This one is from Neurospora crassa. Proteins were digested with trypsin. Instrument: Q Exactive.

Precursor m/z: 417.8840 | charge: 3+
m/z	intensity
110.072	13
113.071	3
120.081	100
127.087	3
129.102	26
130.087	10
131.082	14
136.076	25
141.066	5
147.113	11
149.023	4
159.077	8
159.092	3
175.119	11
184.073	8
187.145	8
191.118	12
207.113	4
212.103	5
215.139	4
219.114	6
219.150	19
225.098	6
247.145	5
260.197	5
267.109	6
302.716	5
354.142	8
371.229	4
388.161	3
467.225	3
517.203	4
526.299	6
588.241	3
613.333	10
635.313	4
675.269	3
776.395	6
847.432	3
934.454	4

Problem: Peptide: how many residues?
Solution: It contains 11 residues.

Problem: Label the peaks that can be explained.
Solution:
- 147.113: y1
- 260.197: y2
- 526.299: y4
- 613.333: y5
- 776.395: y6
- 847.432: y7
- 247.145: b2
- 129.102: y1-H2O
- 130.087: y1-NH3
- 371.229: y3-H2O
- 219.150: a2
- 131.082: internal AS-CO
- 141.066: internal AS-H2O
- 159.077: internal AS
- 191.118: internal FA-CO
- 219.114: internal FA
- 225.098: internal SH
- 267.109: internal HE
- 354.142: internal SHE
- 388.161: internal YSH
- 467.225: internal SHEL
- 517.203: internal YSHE
- 110.072: immonium H
- 120.081: immonium F
- 136.076: immonium Y

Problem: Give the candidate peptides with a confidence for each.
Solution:
1. VFASAYSHELK (99%)

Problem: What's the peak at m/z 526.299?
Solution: Ion: y4. m/z: 526.299. Corresponds to the last 4 residues (HELK), charge 1+.

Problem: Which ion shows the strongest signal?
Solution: m/z 120.081 is assigned as immonium F, that is, the immonium ion of phenylalanine.

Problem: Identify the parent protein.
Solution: Large ribosomal subunit protein uL18 (rpl-5, O59953), residues 74 to 84.

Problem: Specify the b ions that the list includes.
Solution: b2.